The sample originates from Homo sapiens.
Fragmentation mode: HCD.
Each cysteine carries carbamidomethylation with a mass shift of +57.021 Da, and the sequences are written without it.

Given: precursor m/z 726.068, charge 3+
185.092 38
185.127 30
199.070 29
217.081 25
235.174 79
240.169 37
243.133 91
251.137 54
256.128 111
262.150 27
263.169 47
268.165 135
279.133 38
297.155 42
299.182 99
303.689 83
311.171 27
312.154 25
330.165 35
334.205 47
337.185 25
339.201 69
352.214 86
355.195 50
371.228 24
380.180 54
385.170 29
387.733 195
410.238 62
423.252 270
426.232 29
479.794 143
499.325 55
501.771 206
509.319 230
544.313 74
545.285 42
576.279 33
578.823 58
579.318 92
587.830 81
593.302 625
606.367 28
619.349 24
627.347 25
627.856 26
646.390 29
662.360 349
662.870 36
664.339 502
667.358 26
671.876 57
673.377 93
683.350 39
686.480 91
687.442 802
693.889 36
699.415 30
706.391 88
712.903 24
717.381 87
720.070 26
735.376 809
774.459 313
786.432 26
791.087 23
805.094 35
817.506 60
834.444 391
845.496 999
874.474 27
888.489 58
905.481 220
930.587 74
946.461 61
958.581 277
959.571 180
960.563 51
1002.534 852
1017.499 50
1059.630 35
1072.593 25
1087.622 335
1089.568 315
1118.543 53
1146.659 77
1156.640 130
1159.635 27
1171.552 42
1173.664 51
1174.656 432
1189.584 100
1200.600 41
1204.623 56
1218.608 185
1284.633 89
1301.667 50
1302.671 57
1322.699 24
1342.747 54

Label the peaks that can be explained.
y2 at 262.150, y5 at 593.302, y5²⁺ at 297.155, y6 at 664.339, y7 at 735.376, y8 at 834.444, y9 at 905.481, y10 at 1002.534, y10²⁺ at 501.771, y11 at 1089.568, y11²⁺ at 545.285, y12 at 1218.608, b2 at 299.182, b4 at 509.319, b5 at 606.367, b5²⁺ at 303.689, b6²⁺ at 352.214, b7 at 774.459, b7²⁺ at 387.733, b8 at 845.496, b8²⁺ at 423.252, b9 at 958.581, b9²⁺ at 479.794, b10 at 1087.622, b10²⁺ at 544.313, b11 at 1174.656, b11²⁺ at 587.830, b13 at 1342.747, b13²⁺ at 671.876, y5-NH3 at 576.279, y12-H2O at 1200.600, b11-H2O at 1156.640, b11-H2O²⁺ at 578.823, b11-NH3²⁺ at 579.318, b12-H2O²⁺ at 627.347, b13-H2O²⁺ at 662.870, b14-NH3²⁺ at 712.903, a8 at 817.506, a9 at 930.587, a10 at 1059.630, a11 at 1146.659, internal SP at 185.092, internal AI at 185.127, internal ES-H2O at 199.070, internal ES at 217.081, internal IE at 243.133, internal SPA at 256.128, internal PAV at 268.165, internal AAPA at 311.171, internal IES-H2O at 312.154, internal IES at 330.165, internal PPAA at 337.185, internal PAVA at 339.201, internal SPAV at 355.195, internal ESPA at 385.170, internal PAVAA at 410.238

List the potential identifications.
[+43.0058]-VRPLPPAAIESPAVAAPAYSR
Assignment confidence: very strong